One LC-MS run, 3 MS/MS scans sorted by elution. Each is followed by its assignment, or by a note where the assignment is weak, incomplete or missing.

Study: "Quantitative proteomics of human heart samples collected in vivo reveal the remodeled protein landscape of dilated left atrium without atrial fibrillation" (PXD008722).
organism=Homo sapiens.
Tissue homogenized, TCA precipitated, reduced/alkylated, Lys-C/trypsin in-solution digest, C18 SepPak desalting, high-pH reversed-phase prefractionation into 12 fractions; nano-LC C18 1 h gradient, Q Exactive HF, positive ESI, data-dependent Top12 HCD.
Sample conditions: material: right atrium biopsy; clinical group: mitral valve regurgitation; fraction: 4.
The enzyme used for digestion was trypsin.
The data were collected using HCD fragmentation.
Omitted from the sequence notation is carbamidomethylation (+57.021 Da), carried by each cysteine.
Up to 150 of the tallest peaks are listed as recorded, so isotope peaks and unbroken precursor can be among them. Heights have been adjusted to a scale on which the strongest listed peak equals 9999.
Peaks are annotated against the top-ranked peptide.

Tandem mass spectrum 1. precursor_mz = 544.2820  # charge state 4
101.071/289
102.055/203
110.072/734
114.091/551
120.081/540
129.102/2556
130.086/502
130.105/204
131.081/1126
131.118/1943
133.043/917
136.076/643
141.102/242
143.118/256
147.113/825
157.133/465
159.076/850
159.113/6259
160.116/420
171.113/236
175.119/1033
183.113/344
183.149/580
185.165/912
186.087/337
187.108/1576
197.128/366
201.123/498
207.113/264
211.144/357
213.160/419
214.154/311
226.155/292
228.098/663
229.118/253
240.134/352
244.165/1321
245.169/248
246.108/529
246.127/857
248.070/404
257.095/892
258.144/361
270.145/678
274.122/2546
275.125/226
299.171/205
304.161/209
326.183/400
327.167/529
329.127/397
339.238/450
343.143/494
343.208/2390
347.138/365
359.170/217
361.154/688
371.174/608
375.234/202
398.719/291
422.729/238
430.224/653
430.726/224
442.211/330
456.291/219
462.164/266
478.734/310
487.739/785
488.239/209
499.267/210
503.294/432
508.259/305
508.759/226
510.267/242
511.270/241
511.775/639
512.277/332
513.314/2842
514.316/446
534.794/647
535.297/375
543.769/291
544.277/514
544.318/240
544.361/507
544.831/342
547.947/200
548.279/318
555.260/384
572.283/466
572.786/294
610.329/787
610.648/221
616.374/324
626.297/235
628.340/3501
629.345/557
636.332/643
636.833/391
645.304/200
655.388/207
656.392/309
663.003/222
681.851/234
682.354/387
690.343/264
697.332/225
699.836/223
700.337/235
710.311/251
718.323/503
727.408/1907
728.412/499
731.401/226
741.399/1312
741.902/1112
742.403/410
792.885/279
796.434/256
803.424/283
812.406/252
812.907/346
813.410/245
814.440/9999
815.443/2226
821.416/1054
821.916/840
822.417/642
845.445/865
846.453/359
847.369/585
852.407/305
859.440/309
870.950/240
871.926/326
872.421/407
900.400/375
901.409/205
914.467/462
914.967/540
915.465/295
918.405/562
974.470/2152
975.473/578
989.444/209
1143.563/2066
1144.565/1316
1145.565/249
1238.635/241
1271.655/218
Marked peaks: 102.055 -> immonium E; 129.102 -> y1-H2O+; 130.086 -> y1-NH3+; 130.105 -> y1-H2O+ isotope; 133.043 -> immonium C(cam); 147.113 -> y1+; 159.113 -> a2+; 160.116 -> a2+ isotope; 187.108 -> b2+; 226.155 -> y2-H2O+; 228.098 -> int SAS-H2O; 240.134 -> int VSA-H2O; 244.165 -> y2+; 245.169 -> y2+ isotope; 246.108 -> int SAS; 258.144 -> int VSA; 327.167 -> b4-H2O+; 329.127 -> int SVC-H2O; 339.238 -> int PIK; 347.138 -> int SVC; 371.174 -> int CPI; 422.729 -> y7++; 499.267 -> int CPIK; 547.947 -> y14+++; 548.279 -> y14+++ isotope; 572.283 -> y10++; 572.786 -> y10++ isotope; 636.332 -> y11++; 636.833 -> y11++ isotope; 699.836 -> b14-NH3++; 700.337 -> b14-NH3++ isotope; 741.399 -> y13++; 741.902 -> y13++ isotope; 742.403 -> y13++ 2nd isotope; 812.406 -> y14-H2O++; 812.907 -> y14-NH3++; 813.410 -> y14-NH3++ isotope; 821.416 -> y14++; 821.916 -> y14++ isotope; 822.417 -> y14++ 2nd isotope; 870.950 -> y15++; 914.467 -> y16++; 914.967 -> y16++ isotope; 915.465 -> y16++ 2nd isotope; 1143.563 -> y10+; 1144.565 -> y10+ isotope; 1145.565 -> y10+ 2nd isotope; 1271.655 -> y11+
Hits:
* SVSASVCPIKPSDSDRIEPK as its M+2 isotope, confident

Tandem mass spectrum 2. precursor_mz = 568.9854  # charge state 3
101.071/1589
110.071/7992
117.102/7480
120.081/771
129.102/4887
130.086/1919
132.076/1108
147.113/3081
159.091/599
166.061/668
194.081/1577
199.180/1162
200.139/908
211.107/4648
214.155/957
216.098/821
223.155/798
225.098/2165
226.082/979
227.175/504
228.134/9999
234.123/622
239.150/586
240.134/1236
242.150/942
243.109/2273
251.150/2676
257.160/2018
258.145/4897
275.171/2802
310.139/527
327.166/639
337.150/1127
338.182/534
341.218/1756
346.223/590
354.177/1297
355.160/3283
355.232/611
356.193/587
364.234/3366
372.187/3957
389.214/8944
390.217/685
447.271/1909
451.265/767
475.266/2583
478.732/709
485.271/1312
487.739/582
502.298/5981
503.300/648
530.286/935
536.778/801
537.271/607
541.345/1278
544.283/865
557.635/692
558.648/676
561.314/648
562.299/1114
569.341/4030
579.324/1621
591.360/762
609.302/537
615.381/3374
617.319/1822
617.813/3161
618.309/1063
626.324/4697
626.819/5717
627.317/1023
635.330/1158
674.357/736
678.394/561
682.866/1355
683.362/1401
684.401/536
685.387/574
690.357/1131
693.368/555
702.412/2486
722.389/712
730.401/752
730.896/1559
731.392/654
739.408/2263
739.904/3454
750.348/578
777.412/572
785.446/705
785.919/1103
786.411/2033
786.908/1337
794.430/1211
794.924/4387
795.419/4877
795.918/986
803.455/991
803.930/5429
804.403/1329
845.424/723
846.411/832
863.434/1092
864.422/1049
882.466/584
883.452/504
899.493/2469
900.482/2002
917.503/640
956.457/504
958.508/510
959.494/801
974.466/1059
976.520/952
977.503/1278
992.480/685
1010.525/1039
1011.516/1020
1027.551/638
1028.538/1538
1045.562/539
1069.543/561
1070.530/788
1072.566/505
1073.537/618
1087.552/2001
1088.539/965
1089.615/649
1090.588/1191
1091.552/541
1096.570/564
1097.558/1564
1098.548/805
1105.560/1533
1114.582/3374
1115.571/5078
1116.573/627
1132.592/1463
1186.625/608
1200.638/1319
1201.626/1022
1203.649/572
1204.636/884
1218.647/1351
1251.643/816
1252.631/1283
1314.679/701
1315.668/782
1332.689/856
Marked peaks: no ion series assigned
Hits: unidentified

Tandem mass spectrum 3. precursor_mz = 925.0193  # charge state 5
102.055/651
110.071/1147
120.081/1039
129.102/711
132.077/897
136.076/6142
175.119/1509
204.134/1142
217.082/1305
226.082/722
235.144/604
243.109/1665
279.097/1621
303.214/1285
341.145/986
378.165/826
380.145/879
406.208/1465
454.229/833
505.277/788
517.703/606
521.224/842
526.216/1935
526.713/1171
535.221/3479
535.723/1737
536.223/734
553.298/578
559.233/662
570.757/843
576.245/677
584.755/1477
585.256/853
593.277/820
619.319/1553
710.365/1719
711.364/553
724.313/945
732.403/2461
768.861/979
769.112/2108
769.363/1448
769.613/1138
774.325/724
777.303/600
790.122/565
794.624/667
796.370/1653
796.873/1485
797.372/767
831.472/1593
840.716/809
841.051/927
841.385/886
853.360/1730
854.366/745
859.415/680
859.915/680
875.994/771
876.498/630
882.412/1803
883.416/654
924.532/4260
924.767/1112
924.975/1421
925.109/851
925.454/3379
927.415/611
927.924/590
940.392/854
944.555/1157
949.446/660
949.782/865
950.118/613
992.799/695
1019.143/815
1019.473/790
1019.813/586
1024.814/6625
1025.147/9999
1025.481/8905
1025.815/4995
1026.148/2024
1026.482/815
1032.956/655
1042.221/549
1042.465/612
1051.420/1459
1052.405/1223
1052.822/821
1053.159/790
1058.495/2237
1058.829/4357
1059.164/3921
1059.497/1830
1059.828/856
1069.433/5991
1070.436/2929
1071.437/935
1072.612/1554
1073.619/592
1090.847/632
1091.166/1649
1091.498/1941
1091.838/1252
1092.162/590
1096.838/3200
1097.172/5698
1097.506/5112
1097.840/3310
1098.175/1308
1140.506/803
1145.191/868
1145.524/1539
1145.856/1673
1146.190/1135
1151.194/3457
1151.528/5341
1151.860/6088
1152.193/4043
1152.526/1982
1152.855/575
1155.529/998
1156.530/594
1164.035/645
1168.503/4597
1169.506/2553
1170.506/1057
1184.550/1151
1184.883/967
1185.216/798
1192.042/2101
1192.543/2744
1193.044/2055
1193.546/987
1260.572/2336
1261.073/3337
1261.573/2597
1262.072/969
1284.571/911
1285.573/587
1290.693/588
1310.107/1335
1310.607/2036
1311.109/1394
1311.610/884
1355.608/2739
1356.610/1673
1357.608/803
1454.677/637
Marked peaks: 102.055 -> immonium E; 110.071 -> immonium H; 120.081 -> immonium F; 136.076 -> immonium Y; 175.119 -> y1+; 217.082 -> int ES; 226.082 -> b2-NH3+; 243.109 -> b2+; 279.097 -> int YD; 303.214 -> y2+; 341.145 -> int PEN; 378.165 -> int VYD; 380.145 -> int YDT; 454.229 -> int PENI; 526.216 -> b9-H2O++; 526.713 -> b9-H2O++ isotope; 535.221 -> b9++; 535.723 -> b9++ isotope; 536.223 -> b9++ 2nd isotope; 553.298 -> int PENIV; 584.755 -> b10++; 585.256 -> b10++ isotope; 593.277 -> b5+; 710.365 -> y5+; 711.364 -> y5+ isotope; 724.313 -> b6+; 774.325 -> b13++; 796.370 -> y13++; 796.873 -> y13++ isotope; 797.372 -> y13++ 2nd isotope; 840.716 -> y22+++; 841.051 -> y22+++ isotope; 841.385 -> y22+++ 2nd isotope; 853.360 -> b7+; 854.366 -> b7+ isotope; 882.412 -> y7+; 883.416 -> y7+ isotope; 927.415 -> y15++; 927.924 -> y15++ isotope; 940.392 -> b8+; 949.446 -> y25+++; 949.782 -> y25+++ isotope; 950.118 -> y25+++ 2nd isotope; 1024.814 -> y27+++; 1025.147 -> y27+++ isotope; 1025.481 -> y27+++ 2nd isotope; 1025.815 -> y27+++ 3rd isotope; 1051.420 -> b9-H2O+; 1052.405 -> b9-NH3+; 1058.495 -> y28+++; 1058.829 -> y28+++ isotope; 1059.164 -> y28+++ 2nd isotope; 1059.497 -> y28+++ 3rd isotope; 1069.433 -> b9+; 1070.436 -> b9+ isotope; 1071.437 -> b9+ 2nd isotope; 1096.838 -> y29+++; 1097.172 -> y29+++ isotope; 1097.506 -> y29+++ 2nd isotope; 1097.840 -> y29+++ 3rd isotope; 1140.506 -> a10+; 1151.194 -> y30+++; 1151.528 -> y30+++ isotope; 1151.860 -> y30+++ 2nd isotope; 1152.193 -> y30+++ 3rd isotope; 1155.529 -> y9+; 1156.530 -> y9+ isotope; 1168.503 -> b10+; 1169.506 -> b10+ isotope; 1170.506 -> b10+ 2nd isotope; 1192.042 -> y21++; 1192.543 -> y21++ isotope; 1193.044 -> y21++ 2nd isotope; 1193.546 -> y21++ 3rd isotope; 1260.572 -> y22++; 1261.073 -> y22++ isotope; 1261.573 -> y22++ 2nd isotope; 1262.072 -> y22++ 3rd isotope; 1284.571 -> y10+; 1285.573 -> y10+ isotope; 1310.107 -> y23++; 1310.607 -> y23++ isotope; 1311.109 -> y23++ 2nd isotope; 1311.610 -> y23++ 3rd isotope; 1355.608 -> y11+; 1356.610 -> y11+ isotope; 1357.608 -> y11+ 2nd isotope; 1454.677 -> y12+
Hits:
* NQNVHMESEVYDTPENIVHGSGSQLFDHVAECLGDFMEKR as its M+2 isotope, fairly confident